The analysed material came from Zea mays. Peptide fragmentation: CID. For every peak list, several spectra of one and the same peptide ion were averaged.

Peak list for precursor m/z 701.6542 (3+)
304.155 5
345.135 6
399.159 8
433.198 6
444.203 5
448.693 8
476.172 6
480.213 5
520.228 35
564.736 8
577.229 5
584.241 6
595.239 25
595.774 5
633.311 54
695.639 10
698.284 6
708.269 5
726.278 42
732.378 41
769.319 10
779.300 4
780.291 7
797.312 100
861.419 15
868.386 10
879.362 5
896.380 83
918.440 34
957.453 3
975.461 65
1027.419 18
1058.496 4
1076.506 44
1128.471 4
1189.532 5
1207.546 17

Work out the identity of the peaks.
304.155 = y2 +ER, 433.198 = y3 +E, 520.228 = y4 +S, 633.311 = y5 +I, 732.378 = y6 +V, 861.419 = y7 +E, 918.440 = y8 +G, 975.461 = y9 +G, 1076.506 = y10 +T, 1207.546 = y11 +M, 480.213 = b4, 595.239 = b5 +D, 726.278 = b6 +M, 797.312 = b7 +A, 399.159 = b7++, 896.380 = b8 +V, 448.693 = b8++, 1027.419 = b9 +M, 1128.471 = b10 +T, 564.736 = b10++, 957.453 = y9-H2O, 1058.496 = y10-H2O, 1189.532 = y11-H2O, 577.229 = b5-H2O, 708.269 = b6-H2O, 779.300 = b7-H2O, 780.291 = b7-NH3, 879.362 = b8-NH3, 584.241 = b11-H2O++, 698.284 = a6, 769.319 = a7, 868.386 = a8, 695.639 = precursor-H2O+++, 345.135 = TGGE internal

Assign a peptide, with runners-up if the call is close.
* HNLDDMAVMTGGEVISEER (0.99)

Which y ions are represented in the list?
y2, y3, y4, y5, y6, y7, y8, y9, y10 and y11.

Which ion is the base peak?
m/z 797.312 is assigned as b7, that is, the first 7 residues (HNLDDMA), charge 1+.

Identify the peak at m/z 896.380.
The peak at m/z 896.380 comes from b8, that is, the first 8 residues (HNLDDMAV), charge 1+.